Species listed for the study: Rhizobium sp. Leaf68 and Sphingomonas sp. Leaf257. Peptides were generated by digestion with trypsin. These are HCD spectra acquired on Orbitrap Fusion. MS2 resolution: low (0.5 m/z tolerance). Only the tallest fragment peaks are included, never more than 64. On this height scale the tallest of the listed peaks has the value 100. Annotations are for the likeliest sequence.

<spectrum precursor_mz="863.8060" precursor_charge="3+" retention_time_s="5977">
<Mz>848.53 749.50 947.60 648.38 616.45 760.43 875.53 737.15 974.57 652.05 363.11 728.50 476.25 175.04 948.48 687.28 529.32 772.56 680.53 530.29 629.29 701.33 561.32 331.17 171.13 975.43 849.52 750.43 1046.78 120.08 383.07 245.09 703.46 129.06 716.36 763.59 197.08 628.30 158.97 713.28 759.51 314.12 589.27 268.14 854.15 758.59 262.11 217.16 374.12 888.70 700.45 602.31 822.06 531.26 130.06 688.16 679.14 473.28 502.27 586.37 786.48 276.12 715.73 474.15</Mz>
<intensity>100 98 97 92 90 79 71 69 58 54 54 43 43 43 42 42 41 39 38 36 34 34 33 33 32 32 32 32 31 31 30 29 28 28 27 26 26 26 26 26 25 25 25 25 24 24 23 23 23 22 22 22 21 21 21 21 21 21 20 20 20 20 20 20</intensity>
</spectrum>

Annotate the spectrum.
{"848.53": "y8", "749.50": "y7", "947.60": "y9", "648.38": "y6", "737.15": "b16++", "175.04": "y1", "948.48": "y9 isotope", "772.56": "b17++", "701.33": "b15++", "561.32": "y5", "171.13": "b2", "849.52": "y8 isotope", "750.43": "y7 isotope", "1046.78": "y10", "763.59": "b17-H2O++", "268.14": "b3", "822.06": "b18++", "276.12": "y2"}

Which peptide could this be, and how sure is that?
1) GIPVAIGHAADNLGDAAVVVTSTAITR | very high, 99%